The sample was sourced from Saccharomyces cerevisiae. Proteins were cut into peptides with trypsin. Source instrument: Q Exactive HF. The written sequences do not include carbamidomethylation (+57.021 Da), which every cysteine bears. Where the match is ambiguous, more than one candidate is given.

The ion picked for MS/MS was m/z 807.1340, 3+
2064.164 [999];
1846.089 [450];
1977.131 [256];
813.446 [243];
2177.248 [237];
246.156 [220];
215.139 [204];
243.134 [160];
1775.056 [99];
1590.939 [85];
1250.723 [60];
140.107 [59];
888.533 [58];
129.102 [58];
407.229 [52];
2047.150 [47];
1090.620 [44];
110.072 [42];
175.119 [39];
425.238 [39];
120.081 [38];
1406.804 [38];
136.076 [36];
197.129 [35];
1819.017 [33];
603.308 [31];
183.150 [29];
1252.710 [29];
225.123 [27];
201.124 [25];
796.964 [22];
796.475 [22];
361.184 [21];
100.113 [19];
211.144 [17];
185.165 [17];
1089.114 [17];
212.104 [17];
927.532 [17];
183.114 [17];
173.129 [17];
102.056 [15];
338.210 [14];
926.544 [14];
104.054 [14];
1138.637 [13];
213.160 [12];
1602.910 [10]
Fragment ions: [(175.119, "y1 +R"), (246.156, "y2 +A"), (361.184, "y3 +D"), (603.308, "y5 +IE"), (813.446, "y7 +PI"), (407.229, "y7++"), (1406.804, "y12"), (1590.939, "y13 +K(+56.03)"), (1775.056, "y14 +K(+56.03)"), (1846.089, "y15 +A"), (1977.131, "y16 +M"), (2064.164, "y17 +S"), (2177.248, "y18 +I"), (243.134, "b2 +EL"), (2047.150, "y17-NH3"), (225.123, "b2-H2O"), (338.210, "b3-H2O"), (425.238, "b4-H2O"), (102.056, "a1"), (215.139, "a2"), (173.129, "internal IS-CO"), (183.114, "internal IS-H2O"), (183.150, "internal IP-CO"), (201.124, "internal IS"), (211.144, "internal IP"), (212.104, "internal PN"), (104.054, "imm M")]
Likeliest peptide: ELISMAK(+56.03)K(+56.03)RPNIIPIIEDAR
P(correct): 85%
Mods: propionylation on K7 and propionylation on K8; Theoretical neutral mass: 2418.3669 Da; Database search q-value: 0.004; From protein: rRNA 2'-O-methyltransferase fibrillarin (NOP1, P15646); Location: 206-225; Taxon: Saccharomyces cerevisiae